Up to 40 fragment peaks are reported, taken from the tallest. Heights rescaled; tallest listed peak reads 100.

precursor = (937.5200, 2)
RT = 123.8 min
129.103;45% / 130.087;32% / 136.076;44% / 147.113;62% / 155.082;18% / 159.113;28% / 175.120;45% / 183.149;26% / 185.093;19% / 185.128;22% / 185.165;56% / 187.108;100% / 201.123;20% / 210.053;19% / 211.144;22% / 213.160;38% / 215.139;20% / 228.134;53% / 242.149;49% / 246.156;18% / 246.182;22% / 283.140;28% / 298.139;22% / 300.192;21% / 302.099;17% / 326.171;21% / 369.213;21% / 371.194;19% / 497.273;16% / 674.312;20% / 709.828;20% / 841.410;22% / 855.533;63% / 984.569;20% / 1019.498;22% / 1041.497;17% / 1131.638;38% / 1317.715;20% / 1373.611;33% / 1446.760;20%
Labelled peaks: 147.113 (y1); 246.182 (y2); 855.533 (y8); 984.569 (y9); 1131.638 (y10); 1317.715 (y11); 1446.760 (y12); 187.108 (b2); 300.192 (b3); 1019.498 (b8); 129.103 (y1-H2O); 130.087 (y1-NH3); 159.113 (a2); 283.140 (internal PGQ); 371.194 (internal LQE); 497.273 (internal PGQTL)
First choice: SVLQEK[Carboxymethyl]FEPGQTLIVK
Probability: 70%
Next best: none
Neutral mass: 1873.025 Da

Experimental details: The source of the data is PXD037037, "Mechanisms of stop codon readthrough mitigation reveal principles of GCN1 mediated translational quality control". Species listed for the study: Caenorhabditis elegans and Homo sapiens. Proteolytic enzyme: trypsin. Instrument: Q Exactive HF; fragmentation: HCD.